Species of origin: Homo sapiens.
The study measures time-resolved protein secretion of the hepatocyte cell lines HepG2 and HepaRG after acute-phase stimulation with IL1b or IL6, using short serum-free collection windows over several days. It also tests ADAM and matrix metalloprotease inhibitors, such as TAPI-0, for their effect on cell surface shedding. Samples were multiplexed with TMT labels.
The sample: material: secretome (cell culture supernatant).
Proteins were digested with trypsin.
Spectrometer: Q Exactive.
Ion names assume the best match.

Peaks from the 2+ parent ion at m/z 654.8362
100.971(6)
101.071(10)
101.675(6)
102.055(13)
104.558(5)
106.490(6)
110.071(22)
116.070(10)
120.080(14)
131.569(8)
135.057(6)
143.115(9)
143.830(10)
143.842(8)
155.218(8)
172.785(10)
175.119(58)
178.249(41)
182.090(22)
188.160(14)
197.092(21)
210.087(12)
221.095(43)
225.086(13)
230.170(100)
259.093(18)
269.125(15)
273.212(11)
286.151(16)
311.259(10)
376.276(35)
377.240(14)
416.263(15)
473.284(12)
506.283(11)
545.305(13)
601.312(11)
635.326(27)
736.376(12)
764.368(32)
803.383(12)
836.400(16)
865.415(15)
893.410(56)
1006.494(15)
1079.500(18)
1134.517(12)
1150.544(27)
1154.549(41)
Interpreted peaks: 175.119 (y1 +R); 416.263 (y3 +LQ); 545.305 (y4 +E); 803.383 (y6 +EE); 377.240 (b1 +(+229.16)-F); 506.283 (b2 +E); 635.326 (b3 +E); 764.368 (b4 +E); 893.410 (b5 +E); 1006.494 (b6 +L); 286.151 (y2-NH3); 736.376 (a4); 865.415 (a5); 101.071 (Q immonium); 102.055 (E immonium); 120.080 (F immonium); 230.170 (whole tag)
Potential peptides:
* (+229.16)-FEEEELQR [very high]
Theoretical neutral mass: 1307.6560 Da; Precursor error: +1.4 ppm; Intensity explained: 46%; Protein match: ATP-dependent RNA helicase DDX54 (DDX54, Q8TDD1); Position in protein: 552-559; Organism: Homo sapiens; Neutral mass: 1307.658 Da